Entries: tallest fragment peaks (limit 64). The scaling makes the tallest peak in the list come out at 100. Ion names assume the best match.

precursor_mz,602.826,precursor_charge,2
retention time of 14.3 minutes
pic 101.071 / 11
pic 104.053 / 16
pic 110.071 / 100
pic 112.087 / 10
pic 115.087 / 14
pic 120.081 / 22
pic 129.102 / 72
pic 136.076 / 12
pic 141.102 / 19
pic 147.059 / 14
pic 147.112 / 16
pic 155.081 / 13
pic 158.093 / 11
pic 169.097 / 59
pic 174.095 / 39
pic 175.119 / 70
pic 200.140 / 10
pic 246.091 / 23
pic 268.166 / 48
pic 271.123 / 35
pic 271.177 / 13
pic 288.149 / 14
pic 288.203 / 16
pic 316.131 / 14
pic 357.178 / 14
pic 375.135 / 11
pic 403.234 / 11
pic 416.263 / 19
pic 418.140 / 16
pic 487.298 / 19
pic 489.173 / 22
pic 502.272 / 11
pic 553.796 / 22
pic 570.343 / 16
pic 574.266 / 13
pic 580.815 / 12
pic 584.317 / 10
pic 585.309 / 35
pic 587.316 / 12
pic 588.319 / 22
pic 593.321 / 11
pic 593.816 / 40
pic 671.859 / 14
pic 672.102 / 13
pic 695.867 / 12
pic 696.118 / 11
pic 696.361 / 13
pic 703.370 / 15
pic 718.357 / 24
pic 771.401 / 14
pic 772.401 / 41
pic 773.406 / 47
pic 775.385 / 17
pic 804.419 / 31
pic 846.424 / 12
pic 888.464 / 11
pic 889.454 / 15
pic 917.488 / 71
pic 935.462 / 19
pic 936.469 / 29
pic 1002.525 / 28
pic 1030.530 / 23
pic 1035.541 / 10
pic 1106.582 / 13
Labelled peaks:
- y1, 175.119
- y2, 288.203
- y4, 487.298
- y6, 703.370
- y7, 804.419
- y8, 917.488
- b2, 288.149
- b4, 502.272
- b6, 718.357
- b7, 846.424
- b9, 1030.530
- y1-NH3, 158.093
- y2-NH3, 271.177
- b2-NH3, 271.123
- p-H2O^2+, 593.816
- Imm-Q, 101.071
- Imm-M, 104.053
- Imm-R-NH3, 112.087
Ranking: {"MRLTSEQAIR": 0.99}
Modified residues: none
Formula: C49H89N17O16S
Calculated mass: 1203.6394 Da
Matched intensity: 30%
Backbone bonds with an ion: 7 of 9
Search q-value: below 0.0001
Species: Akkermansia muciniphila
Residues the ladder does not order: M1-R2, S5-E6

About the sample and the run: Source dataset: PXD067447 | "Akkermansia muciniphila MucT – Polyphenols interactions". Sample origin: Akkermansia muciniphila ATCC BAA-835. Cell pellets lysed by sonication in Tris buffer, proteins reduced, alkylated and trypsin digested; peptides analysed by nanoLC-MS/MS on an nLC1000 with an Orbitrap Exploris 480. Sample conditions: strain: MucT (ATCC BAA-835); material: cells; medium: basal medium; treatment: vehicle control; time: 21 h. Proteins were digested with trypsin. Acquired on Orbitrap Exploris 480 with HCD.